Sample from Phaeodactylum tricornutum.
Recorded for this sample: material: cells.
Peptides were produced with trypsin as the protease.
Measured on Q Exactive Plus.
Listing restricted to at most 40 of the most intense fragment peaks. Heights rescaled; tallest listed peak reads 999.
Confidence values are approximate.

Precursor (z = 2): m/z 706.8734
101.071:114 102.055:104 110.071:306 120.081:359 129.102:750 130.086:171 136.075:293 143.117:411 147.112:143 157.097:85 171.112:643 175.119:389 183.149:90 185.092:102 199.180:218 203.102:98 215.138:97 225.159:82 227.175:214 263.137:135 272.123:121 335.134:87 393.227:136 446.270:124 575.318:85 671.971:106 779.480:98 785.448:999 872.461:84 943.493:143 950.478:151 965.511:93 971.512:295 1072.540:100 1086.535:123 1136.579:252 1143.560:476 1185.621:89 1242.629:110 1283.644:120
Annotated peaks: y1 +R = 175.12, y4 +SAL = 446.27, y5 +E = 575.32, y7 +PI = 785.45, y7²⁺ = 393.23, y9 +GE = 971.51, y10 +D = 1086.54, y11 +G = 1143.56, y12 +V = 1242.63, b2 +VA = 171.11, a2 = 143.12, VG-CO internal = 129.10, VG internal = 157.10, VGD internal = 272.12, immonium E = 102.06
Call: VAVGDGEPIESALR
Confidence: 99%
Could also be: none found
Calculated mass: 1411.7307 Da; Error: +1.1 ppm; Matched intensity: 56%; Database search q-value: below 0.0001; From protein: 30S ribosomal protein S21 (PTTT1_LOCUS4086, A0A8J9S2B3); Position in protein: 13-26; Protein's organism: Phaeodactylum tricornutum; Precursor neutral mass: 1411.732 Da; Order not fixed by the main ion series: V1-A2, G6-E7, P8-I9, S11-L13
Further peaks fit a co-eluting peptide: ILLEAEANAQAIR (2+, m/z 706.40): b2 = 227.18, y8 = 872.46, y9 = 943.49, y10 = 1072.54, y11 = 1185.62